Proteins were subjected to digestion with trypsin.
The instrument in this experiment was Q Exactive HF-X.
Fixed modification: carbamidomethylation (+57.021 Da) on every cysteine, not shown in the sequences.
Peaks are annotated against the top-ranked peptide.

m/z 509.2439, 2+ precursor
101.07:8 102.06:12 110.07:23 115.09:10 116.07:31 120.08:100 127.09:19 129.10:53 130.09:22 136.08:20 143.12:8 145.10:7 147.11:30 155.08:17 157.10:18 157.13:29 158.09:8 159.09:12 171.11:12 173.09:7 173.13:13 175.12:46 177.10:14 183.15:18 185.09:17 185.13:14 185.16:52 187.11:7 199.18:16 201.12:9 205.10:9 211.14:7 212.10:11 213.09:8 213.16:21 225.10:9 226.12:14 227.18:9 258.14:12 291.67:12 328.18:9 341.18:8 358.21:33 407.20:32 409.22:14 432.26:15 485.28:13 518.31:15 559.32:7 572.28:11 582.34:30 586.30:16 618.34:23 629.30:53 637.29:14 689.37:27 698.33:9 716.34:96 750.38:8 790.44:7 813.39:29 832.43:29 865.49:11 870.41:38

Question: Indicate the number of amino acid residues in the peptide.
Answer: Residue count: 9.

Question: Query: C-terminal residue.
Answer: Arginine, i.e. R.

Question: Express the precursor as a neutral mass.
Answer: First m/z − 1.00728, then × 2: 1016.473 Da.

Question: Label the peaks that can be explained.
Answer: 175.12 y1+, 409.22 y3+, 572.28 y4+, 629.30 y5+, 716.34 y6+, 813.39 y7+, 407.20 y7++, 870.41 y8+, 205.10 b2+, 158.09 y1-NH3+, 698.33 y6-H2O+, 177.10 a2+, 120.08 Imm-F, 136.08 Imm-Y

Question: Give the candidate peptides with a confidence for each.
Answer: FGPSGYFSR
Posterior probability: 99%
Other possibilities: -

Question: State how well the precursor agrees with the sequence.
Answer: The error is +1.6 ppm, given a calculated m/z of 509.2431.

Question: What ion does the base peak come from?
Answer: Identity of m/z 120.08: Imm-F - the immonium ion of phenylalanine.

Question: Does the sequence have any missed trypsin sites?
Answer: Missed cleavages: none.

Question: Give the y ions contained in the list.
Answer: y1, y3, y4, y5, y6, y7 and y8.